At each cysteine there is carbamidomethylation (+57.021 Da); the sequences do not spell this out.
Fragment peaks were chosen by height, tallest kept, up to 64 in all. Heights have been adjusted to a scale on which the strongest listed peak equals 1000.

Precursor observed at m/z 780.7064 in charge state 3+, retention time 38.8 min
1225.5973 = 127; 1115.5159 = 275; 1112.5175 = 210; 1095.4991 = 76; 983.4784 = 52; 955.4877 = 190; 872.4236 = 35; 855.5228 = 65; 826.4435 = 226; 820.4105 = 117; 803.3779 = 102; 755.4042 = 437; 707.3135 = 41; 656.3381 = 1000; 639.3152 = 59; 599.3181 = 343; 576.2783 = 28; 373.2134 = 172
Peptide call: YMVANQLYELCEAVGPEPTR, probability 99%
Modifications: only the fixed ones; Calculated monoisotopic mass: 2339.0926 Da; Precursor error: +2.0 ppm; Intensity explained: 97%; Bond coverage: 11 of 19; Order not shown by the fragments: Y1-Q6, P16-E17, P18-R20
Labelled peaks:
ion	m/z
y6	656.3381
y7	755.4042
y5	599.3181
y10	1115.5159
y8	826.4435
b9	1112.5175
y9	955.4877
y3	373.2134
b10	1225.5973
b7	820.4105
b7-NH3	803.3779
b9-NH3	1095.4991
y6-NH3	639.3152
b8	983.4784
b6	707.3135
y15-H2O^2	872.4236

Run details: Source species: Arabidopsis thaliana. Experimental condition: material: rosette leaf, StrepTactin affinity eluate. The peptides come from proteins digested with trypsin. Acquisition was done on Q Exactive.